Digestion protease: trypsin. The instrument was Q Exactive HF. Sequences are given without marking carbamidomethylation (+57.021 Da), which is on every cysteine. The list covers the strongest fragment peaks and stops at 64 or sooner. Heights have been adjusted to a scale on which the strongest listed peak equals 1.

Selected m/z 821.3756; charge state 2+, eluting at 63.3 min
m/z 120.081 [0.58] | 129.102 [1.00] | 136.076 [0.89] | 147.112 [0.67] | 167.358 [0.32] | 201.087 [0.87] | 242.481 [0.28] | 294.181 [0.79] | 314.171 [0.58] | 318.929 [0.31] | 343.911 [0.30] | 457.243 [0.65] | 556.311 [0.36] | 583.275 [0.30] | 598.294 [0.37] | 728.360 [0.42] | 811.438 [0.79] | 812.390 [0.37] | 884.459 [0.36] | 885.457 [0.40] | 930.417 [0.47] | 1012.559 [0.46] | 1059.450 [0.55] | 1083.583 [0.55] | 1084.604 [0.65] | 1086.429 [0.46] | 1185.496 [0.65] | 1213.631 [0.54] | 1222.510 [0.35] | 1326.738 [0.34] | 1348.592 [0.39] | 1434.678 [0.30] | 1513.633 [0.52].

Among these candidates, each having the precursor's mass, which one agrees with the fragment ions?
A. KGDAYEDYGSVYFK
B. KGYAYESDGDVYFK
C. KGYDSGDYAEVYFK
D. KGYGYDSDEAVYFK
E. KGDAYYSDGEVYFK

It is B, KGYAYESDGDVYFK.

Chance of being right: 99%
Ion assignments: 120.081 = imm. F, 129.102 = y1-18, 136.076 = imm. Y, 147.112 = y1, 294.181 = y2, 457.243 = y3, 556.311 = y4, 728.360 = y6, 930.417 = y8, 1059.450 = y9, 1086.429 = b10, 1185.496 = b11, 1222.510 = y10, 1348.592 = b12, 1513.633 = y13